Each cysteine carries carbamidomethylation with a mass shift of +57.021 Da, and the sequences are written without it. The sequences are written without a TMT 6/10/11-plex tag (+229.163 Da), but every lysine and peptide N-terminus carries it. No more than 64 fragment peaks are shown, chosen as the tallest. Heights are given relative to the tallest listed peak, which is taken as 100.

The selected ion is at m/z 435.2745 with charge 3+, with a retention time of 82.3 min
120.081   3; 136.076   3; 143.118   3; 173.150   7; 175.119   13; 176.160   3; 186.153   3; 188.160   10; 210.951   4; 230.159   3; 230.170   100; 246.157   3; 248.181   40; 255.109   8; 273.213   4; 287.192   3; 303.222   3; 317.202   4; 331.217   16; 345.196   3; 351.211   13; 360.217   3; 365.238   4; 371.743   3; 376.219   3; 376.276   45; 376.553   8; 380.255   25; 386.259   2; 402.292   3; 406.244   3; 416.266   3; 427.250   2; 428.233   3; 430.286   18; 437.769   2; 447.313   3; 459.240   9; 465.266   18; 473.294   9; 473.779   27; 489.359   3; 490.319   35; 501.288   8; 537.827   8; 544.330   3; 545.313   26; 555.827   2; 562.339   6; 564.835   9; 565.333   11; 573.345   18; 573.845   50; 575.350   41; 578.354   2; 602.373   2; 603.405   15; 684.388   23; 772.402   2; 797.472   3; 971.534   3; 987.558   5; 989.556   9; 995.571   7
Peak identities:
376.28,y1
490.32,y2
603.41,y3
380.26,y4²⁺
437.77,y5²⁺
331.22,b1
430.29,b2
545.31,b3
351.21,b4²⁺
473.29,y2-NH3
371.74,y4-NH3²⁺
684.39,b4-NH3
797.47,b5-NH3
303.22,a1
402.29,a2
230.17,intact tag
Hits:
1. TVDRLNK [confident]
Modifications: only the fixed ones
Molecular formula: C51[13C]8H104N14[15N]2O16
Precursor error: -0.7 ppm
Matched intensity: 46%
Cleavages seen: 6 of 6
Protein match: Cingulin (CGN, Q9P2M7)
Protein positions: 850-856
Organism: Homo sapiens
Neutral mass: 1302.802 Da
Stretches of unproven order: none

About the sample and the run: In terms of species, the sample is from Homo sapiens. The proteins underwent trypsin digestion. Instrument: Q Exactive (fragmentation by HCD).